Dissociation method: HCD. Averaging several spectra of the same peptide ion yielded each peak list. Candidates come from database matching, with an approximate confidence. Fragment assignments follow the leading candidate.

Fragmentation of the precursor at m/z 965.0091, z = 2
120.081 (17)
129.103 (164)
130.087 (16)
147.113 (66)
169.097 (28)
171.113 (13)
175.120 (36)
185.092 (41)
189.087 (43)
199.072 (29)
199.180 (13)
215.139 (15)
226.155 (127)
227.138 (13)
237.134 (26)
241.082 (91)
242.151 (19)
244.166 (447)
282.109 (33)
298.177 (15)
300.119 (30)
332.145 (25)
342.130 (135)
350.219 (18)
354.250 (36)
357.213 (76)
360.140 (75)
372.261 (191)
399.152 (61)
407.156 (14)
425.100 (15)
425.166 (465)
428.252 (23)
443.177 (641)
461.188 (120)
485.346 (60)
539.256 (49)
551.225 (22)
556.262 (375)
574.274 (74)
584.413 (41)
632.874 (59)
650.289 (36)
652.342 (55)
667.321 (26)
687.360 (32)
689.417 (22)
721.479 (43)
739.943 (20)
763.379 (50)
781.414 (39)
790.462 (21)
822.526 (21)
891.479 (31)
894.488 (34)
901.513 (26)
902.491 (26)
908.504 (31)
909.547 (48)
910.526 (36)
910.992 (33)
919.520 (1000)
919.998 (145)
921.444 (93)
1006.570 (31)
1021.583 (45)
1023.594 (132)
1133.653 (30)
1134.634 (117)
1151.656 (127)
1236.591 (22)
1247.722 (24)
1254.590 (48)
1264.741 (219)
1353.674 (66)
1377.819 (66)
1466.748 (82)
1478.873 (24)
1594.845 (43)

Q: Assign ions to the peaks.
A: 147.113 -> y1 +K, 244.166 -> y2 +P, 372.261 -> y3 +K, 485.346 -> y4 +I, 584.413 -> y5 +V, 721.479 -> y6 +H, 822.526 -> y7 +T, 909.547 -> y8 +S, 1023.594 -> y9 +N, 1151.656 -> y10 +Q, 1264.741 -> y11 +L, 632.874 -> y11++, 1377.819 -> y12 +I, 689.417 -> y12++, 1478.873 -> y13 +T, 739.943 -> y13++, 790.462 -> y14++ +T, 129.103 -> y1-H2O, 130.087 -> y1-NH3, 226.155 -> y2-H2O, 227.138 -> y2-NH3, 354.250 -> y3-H2O, 1006.570 -> y9-NH3, 1133.653 -> y10-H2O, 1134.634 -> y10-NH3, 1247.722 -> y11-NH3, 350.219 -> int(HVI)

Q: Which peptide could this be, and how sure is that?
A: M[+15.9949]SDTTILQNSTHVIKPK
Est. probability: 99%

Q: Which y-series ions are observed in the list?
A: y1, y2, y3, y4, y5, y6, y7, y8, y9, y10, y11, y12, y13 and y14.